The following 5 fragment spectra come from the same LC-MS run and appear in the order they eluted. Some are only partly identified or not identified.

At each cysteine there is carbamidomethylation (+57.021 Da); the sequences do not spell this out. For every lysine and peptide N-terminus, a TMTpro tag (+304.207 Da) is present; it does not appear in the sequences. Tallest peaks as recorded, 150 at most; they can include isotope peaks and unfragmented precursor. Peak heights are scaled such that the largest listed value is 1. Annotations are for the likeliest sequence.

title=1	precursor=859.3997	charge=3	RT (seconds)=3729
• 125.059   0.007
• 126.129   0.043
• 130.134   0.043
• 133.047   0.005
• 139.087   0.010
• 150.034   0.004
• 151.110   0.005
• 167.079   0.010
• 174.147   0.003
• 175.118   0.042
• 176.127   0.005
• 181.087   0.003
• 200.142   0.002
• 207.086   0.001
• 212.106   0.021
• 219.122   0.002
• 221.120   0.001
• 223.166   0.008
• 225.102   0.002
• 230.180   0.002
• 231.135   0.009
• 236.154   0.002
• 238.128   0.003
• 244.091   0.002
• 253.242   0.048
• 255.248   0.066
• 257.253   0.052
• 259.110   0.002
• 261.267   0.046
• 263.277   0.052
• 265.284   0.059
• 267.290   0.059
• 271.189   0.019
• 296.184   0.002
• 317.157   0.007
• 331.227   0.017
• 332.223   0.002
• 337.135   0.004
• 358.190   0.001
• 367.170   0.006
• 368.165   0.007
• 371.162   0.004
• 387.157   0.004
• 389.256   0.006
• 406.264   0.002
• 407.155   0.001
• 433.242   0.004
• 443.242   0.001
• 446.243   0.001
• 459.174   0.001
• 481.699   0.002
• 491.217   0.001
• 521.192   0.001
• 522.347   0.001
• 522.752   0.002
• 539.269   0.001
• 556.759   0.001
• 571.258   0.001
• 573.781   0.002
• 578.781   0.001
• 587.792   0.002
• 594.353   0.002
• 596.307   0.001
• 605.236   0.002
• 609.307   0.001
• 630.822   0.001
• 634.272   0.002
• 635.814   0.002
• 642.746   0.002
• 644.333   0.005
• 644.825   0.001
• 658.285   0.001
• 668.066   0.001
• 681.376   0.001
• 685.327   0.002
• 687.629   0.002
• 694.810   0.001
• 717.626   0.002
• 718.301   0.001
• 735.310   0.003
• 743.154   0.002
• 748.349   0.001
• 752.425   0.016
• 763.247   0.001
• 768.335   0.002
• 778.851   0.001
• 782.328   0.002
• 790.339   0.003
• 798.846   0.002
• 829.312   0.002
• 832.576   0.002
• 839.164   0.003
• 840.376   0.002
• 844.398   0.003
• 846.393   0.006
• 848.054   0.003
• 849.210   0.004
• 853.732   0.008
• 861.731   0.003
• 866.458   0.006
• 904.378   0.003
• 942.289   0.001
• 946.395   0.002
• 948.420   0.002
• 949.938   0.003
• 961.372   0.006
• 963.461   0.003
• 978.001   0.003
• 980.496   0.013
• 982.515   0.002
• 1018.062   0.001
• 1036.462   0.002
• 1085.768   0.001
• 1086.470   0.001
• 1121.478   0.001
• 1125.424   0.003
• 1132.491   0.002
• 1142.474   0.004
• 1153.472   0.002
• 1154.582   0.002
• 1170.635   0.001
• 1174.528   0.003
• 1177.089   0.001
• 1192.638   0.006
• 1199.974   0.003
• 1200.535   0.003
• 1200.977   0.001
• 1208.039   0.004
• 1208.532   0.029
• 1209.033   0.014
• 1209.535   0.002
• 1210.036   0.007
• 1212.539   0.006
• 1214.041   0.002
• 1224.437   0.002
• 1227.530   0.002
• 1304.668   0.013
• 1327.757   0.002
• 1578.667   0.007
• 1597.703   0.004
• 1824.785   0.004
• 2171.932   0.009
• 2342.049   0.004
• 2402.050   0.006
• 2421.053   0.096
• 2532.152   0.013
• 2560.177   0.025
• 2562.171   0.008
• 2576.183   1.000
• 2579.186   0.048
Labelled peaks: reporter 126.129, reporter 130.134, y1+ 175.118, y5++ 368.165, b1+ 406.264, y3+ 446.243, b3+ 594.353, b4+ 681.376, y5-NH3+ 718.301, y5+ 735.310, b5+ 752.425, y12-NH3++ 790.339, y12++ 798.846, precursor-NH3+++ 853.732, b6+ 866.458, y14-NH3++ 904.378, y15++ 948.420, y7-NH3+ 961.372, b7-NH3+ 963.461, b7+ 980.496, b10+ 1304.668, y12-H2O+ 1578.667, y14+ 1824.785, b18+ 2402.050, precursor+ 2576.183
Sequence: TTSSANNPNLMYQDECDRR [possible, 60%]

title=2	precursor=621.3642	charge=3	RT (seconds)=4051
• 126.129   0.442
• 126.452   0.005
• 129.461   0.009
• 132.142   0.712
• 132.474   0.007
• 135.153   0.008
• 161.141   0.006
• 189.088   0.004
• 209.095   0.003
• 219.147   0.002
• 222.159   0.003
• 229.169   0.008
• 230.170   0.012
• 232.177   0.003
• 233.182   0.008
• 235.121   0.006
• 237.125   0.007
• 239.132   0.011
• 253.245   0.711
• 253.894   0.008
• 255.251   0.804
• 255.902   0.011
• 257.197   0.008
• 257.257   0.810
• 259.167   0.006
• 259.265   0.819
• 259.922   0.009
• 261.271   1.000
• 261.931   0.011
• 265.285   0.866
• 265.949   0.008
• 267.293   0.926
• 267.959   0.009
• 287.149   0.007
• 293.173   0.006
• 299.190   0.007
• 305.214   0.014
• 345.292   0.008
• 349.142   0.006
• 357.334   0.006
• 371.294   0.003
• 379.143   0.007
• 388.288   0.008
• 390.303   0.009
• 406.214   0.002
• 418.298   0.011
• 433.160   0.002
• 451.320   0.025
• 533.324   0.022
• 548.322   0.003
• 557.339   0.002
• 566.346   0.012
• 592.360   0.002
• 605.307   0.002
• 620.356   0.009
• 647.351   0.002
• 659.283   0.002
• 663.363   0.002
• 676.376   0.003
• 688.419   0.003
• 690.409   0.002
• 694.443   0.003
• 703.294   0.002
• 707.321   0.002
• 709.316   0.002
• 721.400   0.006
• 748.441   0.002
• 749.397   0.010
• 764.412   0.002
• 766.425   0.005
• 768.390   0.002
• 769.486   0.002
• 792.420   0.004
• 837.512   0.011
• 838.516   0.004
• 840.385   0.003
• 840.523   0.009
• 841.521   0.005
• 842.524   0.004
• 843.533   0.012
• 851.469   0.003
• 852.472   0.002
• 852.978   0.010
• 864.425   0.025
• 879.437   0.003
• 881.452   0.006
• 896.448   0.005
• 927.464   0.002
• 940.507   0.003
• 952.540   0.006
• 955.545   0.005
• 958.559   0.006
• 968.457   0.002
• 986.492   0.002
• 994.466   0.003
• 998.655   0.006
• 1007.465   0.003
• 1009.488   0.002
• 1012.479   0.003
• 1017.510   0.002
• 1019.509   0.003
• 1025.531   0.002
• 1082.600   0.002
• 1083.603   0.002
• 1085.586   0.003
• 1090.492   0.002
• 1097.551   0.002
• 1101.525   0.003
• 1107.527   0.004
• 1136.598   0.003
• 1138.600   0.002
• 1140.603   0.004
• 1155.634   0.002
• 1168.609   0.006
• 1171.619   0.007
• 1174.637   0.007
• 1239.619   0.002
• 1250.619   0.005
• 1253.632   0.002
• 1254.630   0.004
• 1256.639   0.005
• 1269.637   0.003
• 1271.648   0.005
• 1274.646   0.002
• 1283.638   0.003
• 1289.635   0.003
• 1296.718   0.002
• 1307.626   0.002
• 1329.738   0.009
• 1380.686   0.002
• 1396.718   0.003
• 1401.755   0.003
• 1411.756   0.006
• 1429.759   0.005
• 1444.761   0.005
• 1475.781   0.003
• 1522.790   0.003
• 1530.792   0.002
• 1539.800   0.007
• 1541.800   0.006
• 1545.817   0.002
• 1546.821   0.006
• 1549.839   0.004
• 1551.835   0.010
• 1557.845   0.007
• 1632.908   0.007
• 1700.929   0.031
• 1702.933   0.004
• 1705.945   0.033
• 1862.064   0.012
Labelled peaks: reporter 126.129, reporter 132.142, reporter 135.153, tag ion 305.214, a1+ 390.303, b1+ 418.298, y1+ 451.320, b2+ 533.324, y4++ 557.339, y2+ 566.346, a3+ 592.360, a4+ 721.400, b4+ 749.397, b5+ 864.425, y3+ 998.655, b6+ 1296.718, y6+ 1329.738, b7+ 1411.756, precursor+ 1862.064
Sequence: LDSEDKDK [probable, 90%]

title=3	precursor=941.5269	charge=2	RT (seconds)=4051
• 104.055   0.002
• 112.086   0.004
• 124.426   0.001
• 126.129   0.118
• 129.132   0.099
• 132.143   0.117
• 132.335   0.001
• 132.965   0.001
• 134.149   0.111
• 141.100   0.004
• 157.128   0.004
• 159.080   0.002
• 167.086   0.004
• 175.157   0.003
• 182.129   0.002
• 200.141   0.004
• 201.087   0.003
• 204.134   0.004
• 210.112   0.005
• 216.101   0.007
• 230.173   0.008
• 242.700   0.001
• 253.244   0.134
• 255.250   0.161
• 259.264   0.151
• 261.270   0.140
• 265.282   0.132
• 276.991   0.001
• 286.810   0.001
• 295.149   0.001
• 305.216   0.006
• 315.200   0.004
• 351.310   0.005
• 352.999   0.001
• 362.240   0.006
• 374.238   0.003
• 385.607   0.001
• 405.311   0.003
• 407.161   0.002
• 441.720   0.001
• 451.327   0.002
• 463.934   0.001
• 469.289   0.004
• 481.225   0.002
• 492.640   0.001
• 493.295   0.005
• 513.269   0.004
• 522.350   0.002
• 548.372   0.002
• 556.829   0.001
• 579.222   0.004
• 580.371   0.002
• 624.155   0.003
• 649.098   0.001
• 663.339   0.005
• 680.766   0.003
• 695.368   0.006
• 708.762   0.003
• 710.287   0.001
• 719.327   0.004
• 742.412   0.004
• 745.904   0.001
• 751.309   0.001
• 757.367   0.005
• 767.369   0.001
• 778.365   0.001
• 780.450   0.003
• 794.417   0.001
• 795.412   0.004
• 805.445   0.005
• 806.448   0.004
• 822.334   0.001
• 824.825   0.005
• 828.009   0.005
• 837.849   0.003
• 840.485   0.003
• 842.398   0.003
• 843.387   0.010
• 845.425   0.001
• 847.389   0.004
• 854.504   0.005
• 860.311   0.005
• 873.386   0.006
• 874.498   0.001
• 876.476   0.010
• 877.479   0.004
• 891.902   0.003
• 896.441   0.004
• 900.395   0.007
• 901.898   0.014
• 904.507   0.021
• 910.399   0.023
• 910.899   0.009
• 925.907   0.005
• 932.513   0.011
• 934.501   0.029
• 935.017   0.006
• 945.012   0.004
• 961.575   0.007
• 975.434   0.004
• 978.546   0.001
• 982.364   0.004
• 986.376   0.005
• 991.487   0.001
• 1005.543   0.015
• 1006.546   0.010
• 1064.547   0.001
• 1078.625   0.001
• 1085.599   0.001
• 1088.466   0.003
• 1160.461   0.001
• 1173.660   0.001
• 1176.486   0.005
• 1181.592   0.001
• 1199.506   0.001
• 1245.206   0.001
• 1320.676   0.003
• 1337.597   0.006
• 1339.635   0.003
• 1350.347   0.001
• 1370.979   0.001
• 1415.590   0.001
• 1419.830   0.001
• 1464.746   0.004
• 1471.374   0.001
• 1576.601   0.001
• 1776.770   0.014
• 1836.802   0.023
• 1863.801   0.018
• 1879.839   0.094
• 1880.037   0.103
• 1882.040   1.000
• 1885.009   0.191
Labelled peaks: reporter 126.129, reporter 129.132, reporter 132.143, reporter 134.149, tag ion 305.216, y1+ 451.327, b2+ 493.295, y2+ 580.371, y10++ 695.368, y11++ 745.904, y4+ 780.450, b5+ 805.445, b5+ iso1 806.448, b6+ 904.507, precursor-H2O++ 932.513, y6+ 978.546, b7+ 1005.543, b7+ iso1 1006.546, b8-NH3+ 1085.599, b9+ 1173.660, precursor+ 1882.040
Sequence: STPSQVTPAEEK [possible, 60%]

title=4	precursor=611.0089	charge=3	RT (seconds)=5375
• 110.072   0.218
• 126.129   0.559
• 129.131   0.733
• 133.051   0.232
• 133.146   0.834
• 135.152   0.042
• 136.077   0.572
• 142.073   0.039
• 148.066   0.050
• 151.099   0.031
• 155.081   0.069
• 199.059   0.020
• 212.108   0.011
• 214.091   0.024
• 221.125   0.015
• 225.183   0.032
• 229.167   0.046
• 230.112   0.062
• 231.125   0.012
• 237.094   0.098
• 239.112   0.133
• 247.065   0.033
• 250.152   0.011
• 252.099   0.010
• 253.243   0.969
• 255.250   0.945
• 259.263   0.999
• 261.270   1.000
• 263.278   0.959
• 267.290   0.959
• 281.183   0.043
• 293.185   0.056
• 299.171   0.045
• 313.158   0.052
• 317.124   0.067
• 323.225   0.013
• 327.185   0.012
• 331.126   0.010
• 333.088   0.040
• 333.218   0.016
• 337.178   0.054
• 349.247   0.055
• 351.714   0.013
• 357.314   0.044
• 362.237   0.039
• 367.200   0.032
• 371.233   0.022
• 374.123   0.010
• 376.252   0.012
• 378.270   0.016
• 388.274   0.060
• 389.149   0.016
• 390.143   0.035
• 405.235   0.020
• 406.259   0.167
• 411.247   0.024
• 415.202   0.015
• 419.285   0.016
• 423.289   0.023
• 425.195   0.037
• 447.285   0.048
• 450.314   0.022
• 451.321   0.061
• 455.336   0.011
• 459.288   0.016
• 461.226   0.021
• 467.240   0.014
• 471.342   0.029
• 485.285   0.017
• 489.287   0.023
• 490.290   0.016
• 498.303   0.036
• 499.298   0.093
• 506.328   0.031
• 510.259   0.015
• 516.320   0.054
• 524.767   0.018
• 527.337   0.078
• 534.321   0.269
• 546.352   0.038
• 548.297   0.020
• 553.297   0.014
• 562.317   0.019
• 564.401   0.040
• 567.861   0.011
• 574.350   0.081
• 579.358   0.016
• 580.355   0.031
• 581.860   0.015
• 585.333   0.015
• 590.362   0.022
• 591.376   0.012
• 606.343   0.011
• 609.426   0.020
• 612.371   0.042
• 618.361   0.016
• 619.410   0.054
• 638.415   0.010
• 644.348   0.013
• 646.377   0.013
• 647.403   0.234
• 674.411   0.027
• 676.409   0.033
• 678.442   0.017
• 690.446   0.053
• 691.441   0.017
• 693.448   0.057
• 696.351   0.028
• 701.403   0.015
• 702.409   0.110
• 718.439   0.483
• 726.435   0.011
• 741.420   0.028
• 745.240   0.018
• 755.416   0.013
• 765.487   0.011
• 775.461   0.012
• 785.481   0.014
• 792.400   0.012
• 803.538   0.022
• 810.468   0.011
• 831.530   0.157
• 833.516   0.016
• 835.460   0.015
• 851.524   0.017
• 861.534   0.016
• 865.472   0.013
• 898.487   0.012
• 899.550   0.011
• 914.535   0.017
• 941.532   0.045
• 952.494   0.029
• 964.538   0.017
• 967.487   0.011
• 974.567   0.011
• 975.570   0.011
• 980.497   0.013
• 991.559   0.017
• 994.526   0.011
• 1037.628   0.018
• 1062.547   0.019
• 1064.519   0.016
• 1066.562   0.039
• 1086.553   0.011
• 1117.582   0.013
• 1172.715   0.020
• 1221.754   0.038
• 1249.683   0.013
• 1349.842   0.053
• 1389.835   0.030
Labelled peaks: reporter 126.129, reporter 129.131, reporter 133.146, reporter 135.152, immonium Y 136.077, a1+ 378.270, b1+ 406.259, y1+ 451.321, a3+ 546.352, y2+ 564.401, b3+ 574.350, a4+ 674.411, y3-NH3+ 676.409, y3+ 693.448, b4+ 702.409, y5-H2O+ 833.516, y5+ 851.524, b5+ 865.472, b6+ 980.497
Sequence: TPAQYDASELK [probable, 90%]

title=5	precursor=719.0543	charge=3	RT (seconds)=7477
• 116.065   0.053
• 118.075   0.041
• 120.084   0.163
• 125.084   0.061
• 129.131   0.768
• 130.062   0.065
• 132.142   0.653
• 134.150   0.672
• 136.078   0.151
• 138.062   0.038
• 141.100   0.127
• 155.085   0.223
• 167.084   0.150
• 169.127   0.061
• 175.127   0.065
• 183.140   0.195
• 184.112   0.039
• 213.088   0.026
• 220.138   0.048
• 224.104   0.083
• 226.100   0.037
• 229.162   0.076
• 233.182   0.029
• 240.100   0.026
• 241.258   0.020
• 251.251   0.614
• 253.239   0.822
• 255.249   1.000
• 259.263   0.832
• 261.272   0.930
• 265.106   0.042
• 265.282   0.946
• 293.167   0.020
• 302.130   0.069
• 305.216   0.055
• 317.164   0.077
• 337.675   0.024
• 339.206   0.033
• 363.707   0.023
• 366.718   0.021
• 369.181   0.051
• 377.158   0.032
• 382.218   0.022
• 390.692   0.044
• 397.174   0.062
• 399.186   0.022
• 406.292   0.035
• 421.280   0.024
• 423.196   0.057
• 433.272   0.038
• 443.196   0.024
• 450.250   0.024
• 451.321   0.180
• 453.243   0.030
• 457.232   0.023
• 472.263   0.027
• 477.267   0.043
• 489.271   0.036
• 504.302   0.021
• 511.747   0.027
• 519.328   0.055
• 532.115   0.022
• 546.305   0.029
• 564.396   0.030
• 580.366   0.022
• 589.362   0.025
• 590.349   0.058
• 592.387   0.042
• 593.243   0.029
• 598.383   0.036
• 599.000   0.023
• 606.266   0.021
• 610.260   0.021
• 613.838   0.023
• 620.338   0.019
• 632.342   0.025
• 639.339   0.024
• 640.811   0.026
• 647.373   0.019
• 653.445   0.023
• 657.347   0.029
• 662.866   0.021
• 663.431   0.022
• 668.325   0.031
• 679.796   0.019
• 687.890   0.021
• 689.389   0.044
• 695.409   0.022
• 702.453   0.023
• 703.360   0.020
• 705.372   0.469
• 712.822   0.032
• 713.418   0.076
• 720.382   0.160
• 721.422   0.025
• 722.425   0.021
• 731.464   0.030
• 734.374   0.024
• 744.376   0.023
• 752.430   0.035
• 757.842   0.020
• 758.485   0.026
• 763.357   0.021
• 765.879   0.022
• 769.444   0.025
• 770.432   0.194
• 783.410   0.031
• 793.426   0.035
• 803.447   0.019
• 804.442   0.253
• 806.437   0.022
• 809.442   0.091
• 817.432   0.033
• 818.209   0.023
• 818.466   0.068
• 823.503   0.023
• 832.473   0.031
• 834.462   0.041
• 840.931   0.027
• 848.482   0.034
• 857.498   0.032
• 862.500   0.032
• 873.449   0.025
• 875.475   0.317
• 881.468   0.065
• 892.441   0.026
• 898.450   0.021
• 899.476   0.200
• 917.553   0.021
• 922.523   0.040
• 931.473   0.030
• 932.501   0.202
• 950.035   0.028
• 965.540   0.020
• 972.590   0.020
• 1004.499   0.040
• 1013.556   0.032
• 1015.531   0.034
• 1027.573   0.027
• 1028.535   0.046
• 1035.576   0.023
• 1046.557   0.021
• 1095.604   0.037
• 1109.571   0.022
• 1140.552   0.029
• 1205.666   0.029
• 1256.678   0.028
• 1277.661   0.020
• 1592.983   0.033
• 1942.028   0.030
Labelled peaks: reporter 129.131, reporter 132.142, reporter 134.150, tag ion 305.216, y5++ 450.250, y1+ 451.321, b2+ 477.267, b3+ 590.349, y2+ 598.383, y9-NH3++ 632.342, y3-H2O+ 695.409, b4+ 705.372, y3+ 713.418, y4-H2O+ 752.430, y4+ 770.432, y12++ 783.410, b5+ 804.442, b6+ 875.475, y5-H2O+ 881.468, y5+ 899.476, b7+ 932.501, y7-NH3+ 1109.571, y8-H2O+ 1205.666, b10+ 1256.678
Sequence: GDLDVAGPNLEGDFK [confident, 99%]

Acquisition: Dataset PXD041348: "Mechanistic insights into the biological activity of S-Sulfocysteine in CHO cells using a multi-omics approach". Source organism: Cricetulus griseus. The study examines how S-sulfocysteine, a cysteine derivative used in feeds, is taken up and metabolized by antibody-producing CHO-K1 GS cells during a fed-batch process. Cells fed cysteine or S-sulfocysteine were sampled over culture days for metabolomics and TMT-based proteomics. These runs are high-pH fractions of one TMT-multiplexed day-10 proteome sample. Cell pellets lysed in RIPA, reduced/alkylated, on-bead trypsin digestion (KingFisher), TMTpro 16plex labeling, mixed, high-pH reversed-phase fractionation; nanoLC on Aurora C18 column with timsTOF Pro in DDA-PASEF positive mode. Sample conditions: run type: fraction series; strain: CHO-K1 GS; material: cells; extract: tryptic peptides, high pH reversed-phase fraction; fraction: fraction 2. Protease used: trypsin. Which instrument? timsTOF Pro.